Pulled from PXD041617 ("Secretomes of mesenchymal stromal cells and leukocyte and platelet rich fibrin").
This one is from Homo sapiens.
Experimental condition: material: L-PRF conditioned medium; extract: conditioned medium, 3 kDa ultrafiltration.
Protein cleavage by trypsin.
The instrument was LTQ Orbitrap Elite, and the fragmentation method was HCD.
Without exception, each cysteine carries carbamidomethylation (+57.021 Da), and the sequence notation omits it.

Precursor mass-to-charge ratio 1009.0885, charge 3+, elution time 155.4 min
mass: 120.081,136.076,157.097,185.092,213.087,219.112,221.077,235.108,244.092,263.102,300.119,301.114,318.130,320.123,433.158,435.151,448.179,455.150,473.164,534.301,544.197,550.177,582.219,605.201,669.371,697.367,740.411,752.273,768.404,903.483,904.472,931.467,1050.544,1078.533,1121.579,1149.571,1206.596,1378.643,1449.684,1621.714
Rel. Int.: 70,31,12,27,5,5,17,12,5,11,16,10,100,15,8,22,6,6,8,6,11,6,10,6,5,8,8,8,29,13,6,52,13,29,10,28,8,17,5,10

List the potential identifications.
YRLTYAYFAGGDAGDAFDGFDFGDDPSD
Confidence in the match: very strong

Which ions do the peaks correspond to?
y2 (221.077); y3 (318.130); y4 (433.158); y6 (605.201); y7 (752.273); b4 (534.301); b5 (697.367); b6 (768.404); b7 (931.467); b8 (1078.533); b9 (1149.571); b10 (1206.596); b12 (1378.643); b13 (1449.684); b15 (1621.714); y3-H2O (300.119); a5 (669.371); a6 (740.411); a8 (1050.544); a9 (1121.579); PS-CO internal (157.097); PS internal (185.092); DP internal (213.087); FA internal (219.112); YA internal (235.108); GDA internal (244.092); FD internal (263.102); AGGD internal (301.114); FDG internal (320.123); DGFD internal (435.151); imm(F) (120.081); imm(Y) (136.076)

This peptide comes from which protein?
Fibrinogen gamma chain (FGG, P02679), residues 300 to 327.